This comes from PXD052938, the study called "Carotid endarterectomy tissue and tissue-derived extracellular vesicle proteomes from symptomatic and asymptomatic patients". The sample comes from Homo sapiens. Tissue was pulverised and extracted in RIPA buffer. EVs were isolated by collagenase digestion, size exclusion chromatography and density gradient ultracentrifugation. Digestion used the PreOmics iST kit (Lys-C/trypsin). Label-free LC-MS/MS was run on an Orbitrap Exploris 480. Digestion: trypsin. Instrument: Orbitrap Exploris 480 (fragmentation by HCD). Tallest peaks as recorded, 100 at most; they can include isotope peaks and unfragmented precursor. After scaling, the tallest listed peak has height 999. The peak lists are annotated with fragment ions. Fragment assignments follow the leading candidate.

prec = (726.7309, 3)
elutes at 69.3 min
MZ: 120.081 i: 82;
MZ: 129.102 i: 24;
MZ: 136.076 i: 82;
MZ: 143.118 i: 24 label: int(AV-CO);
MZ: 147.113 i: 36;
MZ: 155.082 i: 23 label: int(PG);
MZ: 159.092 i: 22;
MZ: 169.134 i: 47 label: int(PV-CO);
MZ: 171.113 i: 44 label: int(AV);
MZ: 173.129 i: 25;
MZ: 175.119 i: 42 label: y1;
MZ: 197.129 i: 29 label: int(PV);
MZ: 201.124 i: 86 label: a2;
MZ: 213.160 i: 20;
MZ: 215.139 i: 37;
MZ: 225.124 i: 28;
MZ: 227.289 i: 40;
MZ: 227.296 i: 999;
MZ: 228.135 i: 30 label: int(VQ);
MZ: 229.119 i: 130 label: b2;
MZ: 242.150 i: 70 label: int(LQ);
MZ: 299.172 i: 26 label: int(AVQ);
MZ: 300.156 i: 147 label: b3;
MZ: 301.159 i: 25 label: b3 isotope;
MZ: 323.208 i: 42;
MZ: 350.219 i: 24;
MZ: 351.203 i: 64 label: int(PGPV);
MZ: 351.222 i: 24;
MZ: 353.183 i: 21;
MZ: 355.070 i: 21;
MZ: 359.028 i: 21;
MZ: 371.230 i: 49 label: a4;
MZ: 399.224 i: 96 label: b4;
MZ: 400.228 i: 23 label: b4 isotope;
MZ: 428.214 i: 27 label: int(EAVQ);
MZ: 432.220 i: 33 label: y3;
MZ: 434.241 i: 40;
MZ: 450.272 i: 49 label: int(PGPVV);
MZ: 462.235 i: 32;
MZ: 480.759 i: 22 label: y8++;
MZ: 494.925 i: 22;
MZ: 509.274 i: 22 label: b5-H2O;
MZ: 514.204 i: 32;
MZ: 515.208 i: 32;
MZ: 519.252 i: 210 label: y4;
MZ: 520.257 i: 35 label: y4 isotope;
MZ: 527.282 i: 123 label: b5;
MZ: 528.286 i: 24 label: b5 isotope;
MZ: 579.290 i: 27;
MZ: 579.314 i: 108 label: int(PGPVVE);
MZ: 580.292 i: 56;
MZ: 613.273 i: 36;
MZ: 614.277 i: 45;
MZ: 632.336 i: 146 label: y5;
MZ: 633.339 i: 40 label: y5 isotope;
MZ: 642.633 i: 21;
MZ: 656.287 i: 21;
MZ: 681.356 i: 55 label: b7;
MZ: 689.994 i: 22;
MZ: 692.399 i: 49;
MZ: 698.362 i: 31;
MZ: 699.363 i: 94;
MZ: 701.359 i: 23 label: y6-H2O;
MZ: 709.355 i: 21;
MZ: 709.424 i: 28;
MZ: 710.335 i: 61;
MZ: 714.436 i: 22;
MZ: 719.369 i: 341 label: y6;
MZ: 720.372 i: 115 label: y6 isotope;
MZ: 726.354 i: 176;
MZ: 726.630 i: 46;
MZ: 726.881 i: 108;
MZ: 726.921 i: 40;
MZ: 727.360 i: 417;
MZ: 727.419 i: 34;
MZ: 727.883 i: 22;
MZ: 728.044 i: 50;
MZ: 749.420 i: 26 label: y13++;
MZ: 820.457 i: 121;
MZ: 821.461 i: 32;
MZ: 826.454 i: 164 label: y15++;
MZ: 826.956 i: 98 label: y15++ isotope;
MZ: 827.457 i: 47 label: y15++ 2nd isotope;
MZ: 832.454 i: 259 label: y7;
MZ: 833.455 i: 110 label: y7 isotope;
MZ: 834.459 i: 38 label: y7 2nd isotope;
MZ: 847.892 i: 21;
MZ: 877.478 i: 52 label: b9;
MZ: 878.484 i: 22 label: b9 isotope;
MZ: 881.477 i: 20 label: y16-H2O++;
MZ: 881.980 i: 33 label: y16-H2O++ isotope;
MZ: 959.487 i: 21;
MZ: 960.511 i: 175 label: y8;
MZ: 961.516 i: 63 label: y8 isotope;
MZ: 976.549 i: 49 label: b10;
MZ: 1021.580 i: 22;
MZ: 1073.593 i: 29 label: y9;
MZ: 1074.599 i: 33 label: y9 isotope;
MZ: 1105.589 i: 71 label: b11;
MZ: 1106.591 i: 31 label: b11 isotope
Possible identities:
1) VEAVQPGPVVELQLSLSQER (high)
PTMs: none
Mass error: +0.8 ppm
Cleavages seen: 15 of 19
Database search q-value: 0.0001
Protein: Synaptopodin-2 (SYNPO2, Q9UMS6)
Taxon: Homo sapiens
Residues the ladder does not order: V1-E2, P6-G7, P8-V9, Q18-E19